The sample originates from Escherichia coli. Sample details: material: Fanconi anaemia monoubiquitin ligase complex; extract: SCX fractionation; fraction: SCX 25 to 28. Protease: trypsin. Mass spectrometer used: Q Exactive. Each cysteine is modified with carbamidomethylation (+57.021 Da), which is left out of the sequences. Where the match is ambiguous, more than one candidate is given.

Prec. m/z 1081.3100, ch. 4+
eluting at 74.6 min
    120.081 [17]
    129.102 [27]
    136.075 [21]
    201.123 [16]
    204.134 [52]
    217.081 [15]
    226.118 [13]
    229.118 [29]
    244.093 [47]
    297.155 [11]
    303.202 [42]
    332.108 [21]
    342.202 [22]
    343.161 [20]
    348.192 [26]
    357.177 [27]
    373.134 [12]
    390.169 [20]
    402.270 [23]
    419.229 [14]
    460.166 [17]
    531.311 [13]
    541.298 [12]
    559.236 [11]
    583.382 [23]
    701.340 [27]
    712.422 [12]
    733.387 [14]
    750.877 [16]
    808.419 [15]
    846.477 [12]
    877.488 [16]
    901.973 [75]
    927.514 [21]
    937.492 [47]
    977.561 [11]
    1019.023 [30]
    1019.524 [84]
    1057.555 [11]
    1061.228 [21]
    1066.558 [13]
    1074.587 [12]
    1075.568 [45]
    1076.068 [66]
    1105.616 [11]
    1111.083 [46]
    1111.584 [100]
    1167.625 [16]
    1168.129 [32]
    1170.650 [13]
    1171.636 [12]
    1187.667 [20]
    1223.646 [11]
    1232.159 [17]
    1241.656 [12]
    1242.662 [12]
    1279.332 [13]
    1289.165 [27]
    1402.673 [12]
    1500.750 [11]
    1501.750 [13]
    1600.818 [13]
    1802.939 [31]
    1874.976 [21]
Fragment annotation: imm(F) (120.081), y1-H2O (129.102), imm(Y) (136.075), a2 (201.123), y2 (204.134), internal-SE (217.081), internal-PQ (226.118), b2 (229.118), internal-EN (244.093), internal-APQ (297.155), y3 (303.202), internal-SED (332.108), b3 (342.202), internal-DQV (343.161), internal-FLS (348.192), internal-IEN (357.177), internal-EDQ (373.134), y4 (402.270), internal-ALYA (419.229), internal-SEDQ (460.166), y5 (531.311), b5 (583.382), b6 (712.422), b13-H2O++ (750.877), y7 (808.419), y16++ (901.973), b8 (927.514), y17++ (937.492), y18++ (1019.023), b9-NH3 (1057.555), y19-H2O++ (1066.558), b9 (1074.587), y19++ (1075.568), y19++ isotope (1076.068), y20++ (1111.083), y20++ isotope (1111.584), y21++ (1167.625), y21++ isotope (1168.129), b10-NH3 (1170.650), b10 (1187.667), y23++ (1289.165), b13-H2O (1500.750), b13-NH3 (1501.750), y16 (1802.939)
Likeliest peptide: DLIKIENTFLSEDQVDQLALYAPQATVNRIDNYEVVGK [99%]
Modifications: none
Theoretical neutral mass: 4321.2118 Da
Mass error: -0.2 ppm
Explained intensity: 76%
Backbone bonds with an ion: 19 of 37
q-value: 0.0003
Protein: Aspartate carbamoyltransferase regulatory chain (pyrI, P0A7F5)
Taxon: Escherichia coli
Neutral mass: 4321.211 Da